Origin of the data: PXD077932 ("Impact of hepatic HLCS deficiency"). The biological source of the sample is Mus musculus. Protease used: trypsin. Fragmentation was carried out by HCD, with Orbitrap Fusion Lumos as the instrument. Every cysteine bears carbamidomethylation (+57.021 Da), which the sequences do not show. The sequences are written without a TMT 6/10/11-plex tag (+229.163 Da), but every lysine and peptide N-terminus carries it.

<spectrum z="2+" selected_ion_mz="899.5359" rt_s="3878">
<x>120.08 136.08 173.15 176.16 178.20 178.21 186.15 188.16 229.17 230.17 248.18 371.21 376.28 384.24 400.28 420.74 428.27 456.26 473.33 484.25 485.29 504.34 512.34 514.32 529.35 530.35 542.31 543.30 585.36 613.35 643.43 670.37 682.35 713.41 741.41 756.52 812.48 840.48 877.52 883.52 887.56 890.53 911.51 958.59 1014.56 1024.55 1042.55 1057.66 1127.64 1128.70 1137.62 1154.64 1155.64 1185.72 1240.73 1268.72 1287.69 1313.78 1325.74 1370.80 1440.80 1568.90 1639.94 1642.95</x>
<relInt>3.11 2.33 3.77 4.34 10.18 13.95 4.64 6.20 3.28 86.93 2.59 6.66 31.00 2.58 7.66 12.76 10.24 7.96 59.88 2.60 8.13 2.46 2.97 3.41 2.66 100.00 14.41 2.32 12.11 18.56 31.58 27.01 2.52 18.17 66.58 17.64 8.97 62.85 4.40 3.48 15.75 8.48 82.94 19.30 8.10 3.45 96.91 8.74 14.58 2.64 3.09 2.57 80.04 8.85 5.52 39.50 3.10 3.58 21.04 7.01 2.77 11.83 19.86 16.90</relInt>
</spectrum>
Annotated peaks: 230.17 is whole tag, 376.28 is y1, 400.28 is a2, 428.27 is b2, 473.33 is y2, 485.29 is b3, 512.34 is y3-H2O, 514.32 is a4, 530.35 is y3, 542.31 is b4, 585.36 is a5, 613.35 is b5, 643.43 is y4, 670.37 is b6, 713.41 is a7, 741.41 is b7, 756.52 is y5, 812.48 is a8, 840.48 is b8, 883.52 is a9, 887.56 is y6, 890.53 is p-H2O(2+), 911.51 is b9, 958.59 is y7, 1014.56 is a10, 1024.55 is b10-H2O, 1042.55 is b10, 1057.66 is y8, 1127.64 is a11, 1128.70 is y9, 1137.62 is b11-H2O, 1155.64 is b11, 1185.72 is y10, 1240.73 is a12, 1268.72 is b12, 1313.78 is y12, 1325.74 is b13, 1370.80 is y13
Proposed sequence: PTGGAGAVAMLIGPK
Reliability: very high
Alternative assignments: none
Molecular formula: C75[13C]8H142N18[15N]2O21S
Monoisotopic mass: 1797.0588 Da
Precursor mass error: -0.9 ppm
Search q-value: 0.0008
Neutral mass: 1797.057 Da
Order not fixed by the main ion series: P1-T2